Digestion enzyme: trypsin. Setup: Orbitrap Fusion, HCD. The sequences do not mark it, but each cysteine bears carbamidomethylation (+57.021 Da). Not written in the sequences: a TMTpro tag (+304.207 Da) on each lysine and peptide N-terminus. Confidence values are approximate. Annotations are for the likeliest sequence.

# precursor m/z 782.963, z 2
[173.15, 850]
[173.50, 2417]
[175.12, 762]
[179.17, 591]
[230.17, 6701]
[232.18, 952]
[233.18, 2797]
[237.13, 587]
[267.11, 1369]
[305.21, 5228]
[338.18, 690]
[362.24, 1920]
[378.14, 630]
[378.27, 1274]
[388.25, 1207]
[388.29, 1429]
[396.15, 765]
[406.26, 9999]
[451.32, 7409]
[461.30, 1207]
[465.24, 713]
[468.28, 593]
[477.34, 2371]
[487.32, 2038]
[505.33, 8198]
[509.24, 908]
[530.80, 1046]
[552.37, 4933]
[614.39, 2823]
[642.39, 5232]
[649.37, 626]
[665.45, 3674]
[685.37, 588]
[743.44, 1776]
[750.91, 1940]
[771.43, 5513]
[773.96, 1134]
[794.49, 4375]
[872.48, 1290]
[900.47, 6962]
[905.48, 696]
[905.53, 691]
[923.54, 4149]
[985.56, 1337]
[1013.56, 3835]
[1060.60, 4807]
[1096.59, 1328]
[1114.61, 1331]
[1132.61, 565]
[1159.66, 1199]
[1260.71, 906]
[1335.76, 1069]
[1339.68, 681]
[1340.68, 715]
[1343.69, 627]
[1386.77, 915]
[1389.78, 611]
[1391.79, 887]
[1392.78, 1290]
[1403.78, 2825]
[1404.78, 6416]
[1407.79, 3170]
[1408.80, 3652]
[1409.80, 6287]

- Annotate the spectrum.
  y(1) +K 451.32, y(2) +T 552.37, y(3) +L 665.45, y(4) +E 794.49, y(5) +E 923.54, y(6) +H 1060.60, y(6)(2+) 530.80, y(7) +V 1159.66, b(1) +T 406.26, b(2) +V 505.33, b(3) +H 642.39, b(4) +E 771.43, b(5) +E 900.47, b(6) +L 1013.56, b(7) +T 1114.61, y(5)-H2O 905.53, b(2)-H2O 487.32, b(7)-H2O 1096.59, a(1) 378.27, a(2) 477.34, a(3) 614.39, a(4) 743.44, a(5) 872.48, a(6) 985.56, parent-H2O(2+) 773.96, int. VH 237.13, int. HE 267.11, int. HEE-H2O 378.14, int. HEE 396.15, int. HEEL 509.24, tag ion 305.21

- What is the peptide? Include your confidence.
  TVHEELTK
Confidence in the match: very strong

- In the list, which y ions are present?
  y1, y2, y3, y4, y5, y6 and y7.

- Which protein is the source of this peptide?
  Dedicator of cytokinesis 9 (Dock9, F1LSM8), residues 928 to 935.